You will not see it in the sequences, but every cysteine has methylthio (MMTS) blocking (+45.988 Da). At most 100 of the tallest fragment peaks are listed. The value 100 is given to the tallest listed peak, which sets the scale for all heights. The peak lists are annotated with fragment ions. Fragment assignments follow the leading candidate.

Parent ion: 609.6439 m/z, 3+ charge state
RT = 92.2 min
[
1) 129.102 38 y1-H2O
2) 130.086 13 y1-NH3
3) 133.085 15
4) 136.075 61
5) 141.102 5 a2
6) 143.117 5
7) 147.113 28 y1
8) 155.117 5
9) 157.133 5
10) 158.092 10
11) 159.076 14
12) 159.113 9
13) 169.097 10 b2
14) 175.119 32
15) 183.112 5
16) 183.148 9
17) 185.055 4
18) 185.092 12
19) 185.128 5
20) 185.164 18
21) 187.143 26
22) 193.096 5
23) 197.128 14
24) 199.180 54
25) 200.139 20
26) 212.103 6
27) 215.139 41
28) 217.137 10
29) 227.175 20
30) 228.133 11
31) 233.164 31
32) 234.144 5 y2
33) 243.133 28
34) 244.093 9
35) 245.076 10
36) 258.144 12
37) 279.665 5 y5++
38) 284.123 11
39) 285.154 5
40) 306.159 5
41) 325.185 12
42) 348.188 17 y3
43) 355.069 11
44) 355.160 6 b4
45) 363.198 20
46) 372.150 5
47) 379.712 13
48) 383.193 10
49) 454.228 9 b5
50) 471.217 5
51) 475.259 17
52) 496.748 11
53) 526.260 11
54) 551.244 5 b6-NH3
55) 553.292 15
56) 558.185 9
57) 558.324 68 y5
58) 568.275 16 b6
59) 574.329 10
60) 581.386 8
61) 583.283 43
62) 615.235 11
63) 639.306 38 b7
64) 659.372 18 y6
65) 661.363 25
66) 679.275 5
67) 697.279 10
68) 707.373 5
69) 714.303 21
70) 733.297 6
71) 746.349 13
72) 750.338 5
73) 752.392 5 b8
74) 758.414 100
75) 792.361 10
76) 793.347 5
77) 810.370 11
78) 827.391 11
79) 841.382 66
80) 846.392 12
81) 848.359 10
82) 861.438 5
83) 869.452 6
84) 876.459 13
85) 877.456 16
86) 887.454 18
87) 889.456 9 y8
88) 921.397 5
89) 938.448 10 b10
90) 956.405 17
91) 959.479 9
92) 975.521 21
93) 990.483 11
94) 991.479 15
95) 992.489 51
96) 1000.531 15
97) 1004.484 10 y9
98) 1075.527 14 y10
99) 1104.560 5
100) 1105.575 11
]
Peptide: APADVNAIADETTPLNSK
Reliability: very strong
Lower-ranked matches: none
Mods: none
Chemical formula: C77H127N21O30
Error: +2.2 ppm
Explained intensity: 21%
Backbone bonds with an ion: 13 of 17
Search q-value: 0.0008
Protein: Iron transporter SMF3 (SMF3, Q12078)
Protein positions: 413-430
Protein's organism: Saccharomyces cerevisiae
Residues the ladder does not order: A1-P2, A3-D4, E11-T12, P14-L15

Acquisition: Species of origin: Saccharomyces cerevisiae. Sample details: material: whole cell lysate, affinity pulldown eluate; medium: YPD; time: mid-exponential phase. Proteolysis was carried out with trypsin. Analysis was carried out on Q Exactive.